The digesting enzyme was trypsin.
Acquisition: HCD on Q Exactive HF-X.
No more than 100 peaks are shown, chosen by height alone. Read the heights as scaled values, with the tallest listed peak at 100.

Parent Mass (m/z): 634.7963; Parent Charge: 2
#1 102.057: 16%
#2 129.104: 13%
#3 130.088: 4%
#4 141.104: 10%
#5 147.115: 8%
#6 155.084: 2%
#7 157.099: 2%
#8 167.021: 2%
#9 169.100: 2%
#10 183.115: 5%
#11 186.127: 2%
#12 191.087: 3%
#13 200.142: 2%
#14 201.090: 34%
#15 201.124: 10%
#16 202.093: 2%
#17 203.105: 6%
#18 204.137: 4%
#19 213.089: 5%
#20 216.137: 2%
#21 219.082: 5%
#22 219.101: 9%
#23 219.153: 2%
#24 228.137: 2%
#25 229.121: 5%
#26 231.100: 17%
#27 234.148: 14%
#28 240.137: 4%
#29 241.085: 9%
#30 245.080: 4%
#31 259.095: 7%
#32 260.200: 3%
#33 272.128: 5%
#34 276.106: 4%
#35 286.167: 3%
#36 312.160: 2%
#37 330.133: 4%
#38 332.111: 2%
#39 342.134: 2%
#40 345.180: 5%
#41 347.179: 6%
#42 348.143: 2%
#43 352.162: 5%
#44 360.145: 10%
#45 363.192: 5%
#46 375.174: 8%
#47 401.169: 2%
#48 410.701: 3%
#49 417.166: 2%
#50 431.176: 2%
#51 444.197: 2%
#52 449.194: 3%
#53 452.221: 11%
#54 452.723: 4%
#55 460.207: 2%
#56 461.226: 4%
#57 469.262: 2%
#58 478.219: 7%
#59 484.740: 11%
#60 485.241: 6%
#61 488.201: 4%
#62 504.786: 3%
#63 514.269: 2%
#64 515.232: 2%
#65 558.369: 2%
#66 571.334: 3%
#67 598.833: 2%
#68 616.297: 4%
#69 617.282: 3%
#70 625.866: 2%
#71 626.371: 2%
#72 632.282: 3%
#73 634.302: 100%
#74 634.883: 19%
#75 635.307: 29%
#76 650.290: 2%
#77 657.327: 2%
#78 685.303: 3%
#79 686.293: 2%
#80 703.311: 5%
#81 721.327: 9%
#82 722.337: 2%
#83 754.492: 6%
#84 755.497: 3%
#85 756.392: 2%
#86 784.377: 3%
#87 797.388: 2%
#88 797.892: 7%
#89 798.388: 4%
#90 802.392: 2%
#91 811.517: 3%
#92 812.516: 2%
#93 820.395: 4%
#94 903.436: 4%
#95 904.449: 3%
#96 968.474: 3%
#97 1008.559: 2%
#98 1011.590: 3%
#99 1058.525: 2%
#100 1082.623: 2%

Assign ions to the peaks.
y2 = 219.10, y3 = 348.14, y4 = 449.19, b2 = 219.08, b3 = 276.11, b4 = 375.17, b7 = 650.29, b8 = 721.33, b9 = 820.40, y2-H2O = 201.09, y3-H2O = 330.13, y4-H2O = 431.18, b2-CH4SO = 155.08, b5-H2O = 444.20, b7-H2O = 632.28, b8-CH4SO = 657.33, b8-H2O = 703.31, b9-H2O = 802.39, b10-H2O = 903.44, a2 = 191.09, a4 = 347.18, internal-AGV = 228.14, internal-TEE-H2O = 342.13, internal-GVST = 345.18, internal-TEE = 360.15, immonium E = 102.06, y2-H2O 13C = 202.09, b8 13C = 722.34

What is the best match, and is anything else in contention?
1. M[Oxidation]AGVSTSAVTEEA | 0.99

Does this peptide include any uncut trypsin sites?
No site was missed.

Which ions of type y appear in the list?
y2, y3 and y4.

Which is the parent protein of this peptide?
Large ribosomal subunit protein uL3 (rplC, A0AB35FZU8, Leuconostoc gelidum), residues 215 to 227.